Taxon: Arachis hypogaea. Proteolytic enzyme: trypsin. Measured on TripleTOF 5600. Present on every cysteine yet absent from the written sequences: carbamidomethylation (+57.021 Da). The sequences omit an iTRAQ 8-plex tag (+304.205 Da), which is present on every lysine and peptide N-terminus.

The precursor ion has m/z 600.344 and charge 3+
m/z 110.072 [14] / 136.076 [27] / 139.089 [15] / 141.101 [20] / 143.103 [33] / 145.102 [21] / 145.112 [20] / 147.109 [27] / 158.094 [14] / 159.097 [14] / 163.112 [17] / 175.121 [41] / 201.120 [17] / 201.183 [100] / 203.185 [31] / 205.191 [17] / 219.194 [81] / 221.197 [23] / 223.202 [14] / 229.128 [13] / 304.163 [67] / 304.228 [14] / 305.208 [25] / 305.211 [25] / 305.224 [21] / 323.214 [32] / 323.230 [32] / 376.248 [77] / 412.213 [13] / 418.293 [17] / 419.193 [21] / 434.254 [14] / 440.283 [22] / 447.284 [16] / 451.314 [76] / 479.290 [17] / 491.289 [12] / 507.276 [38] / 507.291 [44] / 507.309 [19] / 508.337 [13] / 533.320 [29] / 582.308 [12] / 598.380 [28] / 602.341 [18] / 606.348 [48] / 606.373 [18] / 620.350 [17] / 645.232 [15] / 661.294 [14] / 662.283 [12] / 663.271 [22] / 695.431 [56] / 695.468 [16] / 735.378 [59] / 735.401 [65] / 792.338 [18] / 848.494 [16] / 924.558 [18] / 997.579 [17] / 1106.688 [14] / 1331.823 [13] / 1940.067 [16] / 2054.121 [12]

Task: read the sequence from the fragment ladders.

Precursor (3+) at m/z 600.344: neutral mass 1798.010 Da.

In the y series, reading runs from the C-terminus and begins at water plus a proton (19.018):
y1 451.314: +432.296 = K(+304.21)
y2 598.380: +147.066 = F
y3 695.431: +97.051 = P
MH+ exceeds the last y ion by 1103.59, corresponding to a gap (residues unknown)

b ladder as read from the N-terminus, with a proton (1.007) as the base:
b1 376.248: +375.241 = A with the terminal +304.21
b2 507.291: +131.043 = M
b3 606.348: +99.057 = V
b4 735.401: +129.053 = E
b5 848.494: +113.093 = L/I

Given the precursor mass, the b ion at 848.494 and the y ion at 695.431 break bonds that are 256.10 apart: a mass that would fit Q + Q

These steps get as far as AMVEL<gap 256.10>PFK, leaving the gaps open. Any L could be I.

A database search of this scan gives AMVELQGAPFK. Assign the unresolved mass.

QGA accounts for the 256.10 gap (calc. 256.117).
Peptide mass: 1798.027 Da (calculated).

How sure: almost certain, 99%
Fragment ions:
305.211: cleaved tag
376.248: b1
451.314: y1
479.290: a2
507.291: b2
598.380: y2
606.348: b3
695.431: y3
735.401: b4
848.494: b5